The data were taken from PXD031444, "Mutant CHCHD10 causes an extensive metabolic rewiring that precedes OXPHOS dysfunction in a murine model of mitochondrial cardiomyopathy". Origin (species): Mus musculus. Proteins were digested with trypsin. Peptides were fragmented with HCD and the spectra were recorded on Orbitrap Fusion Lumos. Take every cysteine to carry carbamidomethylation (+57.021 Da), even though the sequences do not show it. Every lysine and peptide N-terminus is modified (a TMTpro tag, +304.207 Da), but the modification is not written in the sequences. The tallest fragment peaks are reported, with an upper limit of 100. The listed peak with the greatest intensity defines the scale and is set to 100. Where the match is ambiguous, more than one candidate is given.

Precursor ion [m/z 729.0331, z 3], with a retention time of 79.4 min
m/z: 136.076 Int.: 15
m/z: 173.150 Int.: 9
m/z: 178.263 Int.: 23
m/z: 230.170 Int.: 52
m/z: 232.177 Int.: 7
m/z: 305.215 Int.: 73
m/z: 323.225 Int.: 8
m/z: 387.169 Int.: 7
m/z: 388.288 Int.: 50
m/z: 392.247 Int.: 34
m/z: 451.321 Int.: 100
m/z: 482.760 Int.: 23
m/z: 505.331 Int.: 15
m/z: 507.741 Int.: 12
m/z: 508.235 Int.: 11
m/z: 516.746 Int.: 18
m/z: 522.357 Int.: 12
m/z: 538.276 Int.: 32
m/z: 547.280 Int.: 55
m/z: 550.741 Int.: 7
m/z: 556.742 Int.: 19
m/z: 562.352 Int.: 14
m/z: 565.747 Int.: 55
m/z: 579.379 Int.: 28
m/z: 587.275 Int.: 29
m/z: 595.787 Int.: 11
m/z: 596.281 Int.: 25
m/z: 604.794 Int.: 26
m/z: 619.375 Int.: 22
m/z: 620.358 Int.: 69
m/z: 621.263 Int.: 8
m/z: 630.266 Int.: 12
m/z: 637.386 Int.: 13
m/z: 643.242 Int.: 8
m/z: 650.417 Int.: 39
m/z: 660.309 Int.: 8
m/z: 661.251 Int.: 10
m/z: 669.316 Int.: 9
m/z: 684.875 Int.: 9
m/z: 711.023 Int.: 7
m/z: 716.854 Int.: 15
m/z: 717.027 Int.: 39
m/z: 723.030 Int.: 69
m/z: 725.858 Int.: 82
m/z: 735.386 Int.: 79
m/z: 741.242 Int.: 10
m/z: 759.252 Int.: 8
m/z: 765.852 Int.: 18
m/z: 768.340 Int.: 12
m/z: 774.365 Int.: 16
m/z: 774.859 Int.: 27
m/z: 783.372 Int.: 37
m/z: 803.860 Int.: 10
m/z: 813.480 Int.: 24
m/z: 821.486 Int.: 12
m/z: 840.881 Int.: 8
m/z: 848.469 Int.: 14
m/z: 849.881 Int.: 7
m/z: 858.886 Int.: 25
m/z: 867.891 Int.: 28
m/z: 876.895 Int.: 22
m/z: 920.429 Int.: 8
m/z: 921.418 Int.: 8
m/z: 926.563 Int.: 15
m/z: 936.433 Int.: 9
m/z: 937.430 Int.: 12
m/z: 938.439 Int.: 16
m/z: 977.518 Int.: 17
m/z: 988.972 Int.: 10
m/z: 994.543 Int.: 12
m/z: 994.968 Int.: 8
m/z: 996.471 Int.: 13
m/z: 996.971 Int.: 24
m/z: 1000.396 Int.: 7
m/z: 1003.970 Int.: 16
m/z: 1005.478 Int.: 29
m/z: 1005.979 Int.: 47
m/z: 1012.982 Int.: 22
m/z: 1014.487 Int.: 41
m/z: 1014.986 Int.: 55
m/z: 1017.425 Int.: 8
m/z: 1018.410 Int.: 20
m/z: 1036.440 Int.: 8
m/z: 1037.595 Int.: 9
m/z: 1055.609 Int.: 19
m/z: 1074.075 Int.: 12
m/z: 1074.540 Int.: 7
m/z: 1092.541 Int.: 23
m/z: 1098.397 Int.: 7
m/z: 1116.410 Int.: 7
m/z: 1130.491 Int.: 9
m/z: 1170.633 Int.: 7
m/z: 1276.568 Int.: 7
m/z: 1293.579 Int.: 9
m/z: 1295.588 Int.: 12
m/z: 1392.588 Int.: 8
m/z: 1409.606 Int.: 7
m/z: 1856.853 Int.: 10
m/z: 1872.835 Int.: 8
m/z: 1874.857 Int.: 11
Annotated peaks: 451.321 is y1; 579.379 is y2; 650.417 is y3; 813.480 is y4; 926.563 is y5; 1055.609 is y6; 604.794 is y7^2+; 669.316 is y8^2+; 725.858 is y9^2+; 783.372 is y10^2+; 840.881 is y11^2+; 392.247 is b1; 505.331 is b2; 620.358 is b3; 735.386 is b4; 848.469 is b5; 977.518 is b6; 1130.491 is b7; 562.352 is y2-17; 1037.595 is y6-18; 595.787 is y7-18^2+; 596.281 is y7-17^2+; 660.309 is y8-18^2+; 716.854 is y9-18^2+; 774.365 is y10-18^2+; 774.859 is y10-17^2+; 723.030 is parent-18^3+; 136.076 is immonium Y; 305.215 is intact tag
Assignment: SIDDLEDELYAQK with a calcium ion in place of two protons (+37.947 Da) (unlocalised) [fairly confident]
From protein: Tropomyosin alpha-1 chain (Tpm1, P58771)